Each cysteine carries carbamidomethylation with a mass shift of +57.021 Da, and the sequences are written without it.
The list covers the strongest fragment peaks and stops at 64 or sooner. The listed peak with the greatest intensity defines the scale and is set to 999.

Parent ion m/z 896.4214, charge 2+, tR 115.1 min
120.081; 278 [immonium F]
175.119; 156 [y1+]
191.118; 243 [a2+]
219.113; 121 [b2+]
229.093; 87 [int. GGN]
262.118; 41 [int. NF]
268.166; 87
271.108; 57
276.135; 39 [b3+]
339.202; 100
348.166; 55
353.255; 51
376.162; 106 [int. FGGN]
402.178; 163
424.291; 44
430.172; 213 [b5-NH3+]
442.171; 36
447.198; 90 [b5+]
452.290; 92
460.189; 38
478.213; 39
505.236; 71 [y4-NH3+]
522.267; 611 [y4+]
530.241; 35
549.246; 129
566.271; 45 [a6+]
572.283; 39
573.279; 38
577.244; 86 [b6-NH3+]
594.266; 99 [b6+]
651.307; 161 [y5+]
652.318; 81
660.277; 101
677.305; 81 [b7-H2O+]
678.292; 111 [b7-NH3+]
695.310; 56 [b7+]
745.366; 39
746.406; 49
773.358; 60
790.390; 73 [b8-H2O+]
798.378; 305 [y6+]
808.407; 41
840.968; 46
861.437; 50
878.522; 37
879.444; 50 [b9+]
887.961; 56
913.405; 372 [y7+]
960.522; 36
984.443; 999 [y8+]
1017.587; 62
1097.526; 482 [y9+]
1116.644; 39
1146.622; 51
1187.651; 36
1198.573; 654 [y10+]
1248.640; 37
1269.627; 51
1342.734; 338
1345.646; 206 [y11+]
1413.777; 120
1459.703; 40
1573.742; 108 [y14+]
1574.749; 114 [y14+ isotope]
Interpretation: AFGGNFTIADFEPSYR
ID confidence: 0.99
Could also be: -
PTMs: none | Chemical formula: C83H114N20O25 | Theoretical neutral mass: 1790.8264 Da | Matched intensity: 72% | Cleavages seen: 11 of 15 | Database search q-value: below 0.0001 | Precursor neutral mass: 1790.828 Da | Stretches of unproven order: A1-F2, G4-N5, P13-Y15

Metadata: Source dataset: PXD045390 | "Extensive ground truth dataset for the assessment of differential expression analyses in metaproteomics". For digestion, trypsin was used. Mass spectrometer Orbitrap Exploris 480, fragmentation HCD.